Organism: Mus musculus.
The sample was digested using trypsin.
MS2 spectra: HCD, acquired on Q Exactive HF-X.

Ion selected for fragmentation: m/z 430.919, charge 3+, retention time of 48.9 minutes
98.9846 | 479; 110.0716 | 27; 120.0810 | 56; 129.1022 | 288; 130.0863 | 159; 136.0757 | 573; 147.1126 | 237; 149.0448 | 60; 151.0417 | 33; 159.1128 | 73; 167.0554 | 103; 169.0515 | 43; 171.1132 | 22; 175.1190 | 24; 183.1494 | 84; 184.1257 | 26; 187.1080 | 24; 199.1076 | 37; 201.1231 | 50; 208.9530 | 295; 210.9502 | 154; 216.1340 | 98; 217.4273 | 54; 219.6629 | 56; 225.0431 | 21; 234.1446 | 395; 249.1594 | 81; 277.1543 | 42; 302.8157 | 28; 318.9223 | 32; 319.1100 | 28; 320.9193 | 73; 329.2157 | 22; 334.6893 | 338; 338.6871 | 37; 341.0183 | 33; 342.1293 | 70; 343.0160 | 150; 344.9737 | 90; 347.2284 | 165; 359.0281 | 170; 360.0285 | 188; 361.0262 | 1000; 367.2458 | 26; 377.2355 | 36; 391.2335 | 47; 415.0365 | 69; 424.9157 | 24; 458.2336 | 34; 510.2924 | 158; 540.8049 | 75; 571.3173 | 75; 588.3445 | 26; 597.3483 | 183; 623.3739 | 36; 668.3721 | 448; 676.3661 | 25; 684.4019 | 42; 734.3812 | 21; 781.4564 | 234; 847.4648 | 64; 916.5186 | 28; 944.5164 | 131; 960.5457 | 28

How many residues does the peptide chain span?
It contains 11 residues.

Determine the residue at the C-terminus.
K, lysine.

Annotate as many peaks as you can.
y1-H2O (129.1022); y1-NH3 (130.0863); immonium Y (136.0757); y1 (147.1126); internal VS-CO (159.1128); b3-H2O++ (175.1190); a2 (183.1494); b3++ (184.1257); internal VS (187.1080); internal LS (201.1231); y2-H2O (216.1340); y2 (234.1446); internal IY-CO (249.1594); internal IY (277.1543); y3-H2O (329.2157); b6++ (334.6893); y3 (347.2284); b3 (367.2458); b7++ (391.2335); parent-H2O+++ (424.9157); internal RVSD (458.2336); y4 (510.2924); y9++ (540.8049); y10-H2O++ (588.3445); y10++ (597.3483); y5 (623.3739); b6 (668.3721); b7 (781.4564); a8 (916.5186); b8 (944.5164)

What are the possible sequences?
PIRVSDIYLSK
Estimated probability: 0.99
Also possible: none in contention

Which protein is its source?
HECT domain E3 ubiquitin protein ligase 4 (Hectd4, E9Q2E4), residues 3696 to 3706.

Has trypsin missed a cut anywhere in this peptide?
It contains 1, located after R3.

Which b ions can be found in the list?
b3, b6, b7 and b8.

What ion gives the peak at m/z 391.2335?
It is b7++ at m/z 391.2335: the first 7 residues (PIRVSDI), charge 2+.